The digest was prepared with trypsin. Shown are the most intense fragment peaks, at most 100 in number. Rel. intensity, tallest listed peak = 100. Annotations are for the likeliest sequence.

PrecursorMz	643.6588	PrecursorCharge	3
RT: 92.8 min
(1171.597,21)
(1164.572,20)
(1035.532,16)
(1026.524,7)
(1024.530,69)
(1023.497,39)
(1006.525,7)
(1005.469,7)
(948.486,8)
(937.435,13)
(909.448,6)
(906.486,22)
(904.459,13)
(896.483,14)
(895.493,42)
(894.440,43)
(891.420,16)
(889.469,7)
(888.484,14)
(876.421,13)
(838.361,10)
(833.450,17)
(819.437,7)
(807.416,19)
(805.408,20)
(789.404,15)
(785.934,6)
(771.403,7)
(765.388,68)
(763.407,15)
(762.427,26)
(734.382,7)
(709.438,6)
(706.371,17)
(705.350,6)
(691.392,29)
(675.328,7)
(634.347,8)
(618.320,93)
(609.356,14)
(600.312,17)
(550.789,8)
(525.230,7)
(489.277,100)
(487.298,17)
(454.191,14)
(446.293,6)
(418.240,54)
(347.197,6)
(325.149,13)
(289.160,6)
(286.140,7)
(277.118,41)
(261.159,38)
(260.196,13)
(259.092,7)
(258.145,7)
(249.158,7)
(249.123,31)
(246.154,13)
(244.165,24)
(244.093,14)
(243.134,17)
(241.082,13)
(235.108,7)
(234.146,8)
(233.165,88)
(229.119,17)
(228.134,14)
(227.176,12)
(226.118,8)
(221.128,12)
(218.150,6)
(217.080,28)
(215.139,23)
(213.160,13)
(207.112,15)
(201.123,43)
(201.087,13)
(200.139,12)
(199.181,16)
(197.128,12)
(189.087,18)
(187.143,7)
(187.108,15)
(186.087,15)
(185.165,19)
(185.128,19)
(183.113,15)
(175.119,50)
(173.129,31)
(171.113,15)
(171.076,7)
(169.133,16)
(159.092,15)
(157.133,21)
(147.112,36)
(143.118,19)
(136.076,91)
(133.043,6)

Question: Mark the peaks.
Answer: 175.119 y1, 246.154 y2, 347.197 y3, 418.240 y4, 489.277 y5, 618.320 y6, 765.388 y7, 894.440 y8, 217.080 b2, 706.371 b6, 807.416 b7, 906.486 b8, 1035.532 b9, 1164.572 b10, 600.312 y6-H2O, 876.421 y8-H2O, 1005.469 y9-H2O, 789.404 b7-H2O, 888.484 b8-H2O, 889.469 b8-NH3, 189.087 a2

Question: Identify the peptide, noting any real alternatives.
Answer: {"SEFKLTTVEEFEAATAR": "99%"}

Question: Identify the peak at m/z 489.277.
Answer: m/z 489.277 is labelled y5, which refers to the last 5 residues (AATAR), charge 1+.

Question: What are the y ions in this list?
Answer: y1, y2, y3, y4, y5, y6, y7 and y8.

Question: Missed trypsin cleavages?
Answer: Cleavage was missed after K4, for a total of 1.